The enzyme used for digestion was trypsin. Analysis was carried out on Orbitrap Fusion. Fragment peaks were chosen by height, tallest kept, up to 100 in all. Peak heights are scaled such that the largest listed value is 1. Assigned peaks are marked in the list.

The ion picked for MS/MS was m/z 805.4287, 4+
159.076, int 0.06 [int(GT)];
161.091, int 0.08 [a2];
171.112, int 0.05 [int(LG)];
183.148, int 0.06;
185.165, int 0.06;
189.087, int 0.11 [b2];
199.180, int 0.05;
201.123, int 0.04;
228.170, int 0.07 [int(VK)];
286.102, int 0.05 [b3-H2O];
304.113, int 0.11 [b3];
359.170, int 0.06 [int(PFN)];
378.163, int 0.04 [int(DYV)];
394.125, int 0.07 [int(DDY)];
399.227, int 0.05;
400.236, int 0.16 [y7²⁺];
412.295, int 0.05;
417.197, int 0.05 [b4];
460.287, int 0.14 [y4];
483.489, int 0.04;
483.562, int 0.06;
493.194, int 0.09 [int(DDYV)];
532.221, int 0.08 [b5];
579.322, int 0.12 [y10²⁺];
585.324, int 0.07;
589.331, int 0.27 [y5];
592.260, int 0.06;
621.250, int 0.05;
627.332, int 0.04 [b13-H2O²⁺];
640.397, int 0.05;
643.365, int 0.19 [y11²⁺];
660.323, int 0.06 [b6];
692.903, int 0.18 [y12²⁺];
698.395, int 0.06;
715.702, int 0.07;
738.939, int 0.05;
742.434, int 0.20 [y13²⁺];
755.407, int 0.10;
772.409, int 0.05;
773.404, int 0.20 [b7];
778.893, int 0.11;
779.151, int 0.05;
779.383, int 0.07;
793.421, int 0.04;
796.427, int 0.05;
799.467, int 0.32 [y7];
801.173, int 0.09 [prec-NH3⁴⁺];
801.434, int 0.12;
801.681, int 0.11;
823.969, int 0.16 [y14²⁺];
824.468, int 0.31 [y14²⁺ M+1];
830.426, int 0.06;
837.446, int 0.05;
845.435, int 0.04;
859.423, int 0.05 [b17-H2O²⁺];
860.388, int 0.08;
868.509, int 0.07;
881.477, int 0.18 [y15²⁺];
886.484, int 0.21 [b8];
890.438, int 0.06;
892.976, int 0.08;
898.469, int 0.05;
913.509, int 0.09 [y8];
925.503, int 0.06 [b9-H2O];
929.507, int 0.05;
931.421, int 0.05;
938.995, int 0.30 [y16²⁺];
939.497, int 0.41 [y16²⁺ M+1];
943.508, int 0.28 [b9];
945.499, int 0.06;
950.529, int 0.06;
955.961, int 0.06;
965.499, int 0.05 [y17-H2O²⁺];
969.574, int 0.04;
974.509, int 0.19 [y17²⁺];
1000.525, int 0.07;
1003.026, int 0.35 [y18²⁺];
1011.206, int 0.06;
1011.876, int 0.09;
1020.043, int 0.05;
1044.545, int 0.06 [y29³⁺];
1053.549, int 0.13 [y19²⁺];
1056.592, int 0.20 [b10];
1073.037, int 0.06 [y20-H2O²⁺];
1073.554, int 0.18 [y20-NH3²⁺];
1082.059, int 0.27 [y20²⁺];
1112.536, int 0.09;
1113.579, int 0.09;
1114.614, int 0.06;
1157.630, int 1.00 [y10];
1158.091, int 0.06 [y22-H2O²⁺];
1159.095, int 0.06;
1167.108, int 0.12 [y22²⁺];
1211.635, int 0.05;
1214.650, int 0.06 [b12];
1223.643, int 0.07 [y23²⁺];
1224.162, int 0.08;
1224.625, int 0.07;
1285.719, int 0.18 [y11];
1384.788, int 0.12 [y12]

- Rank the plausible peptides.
  #1 STDLDKILGLGTGADDYVVKPFNPLELTAR, 0.99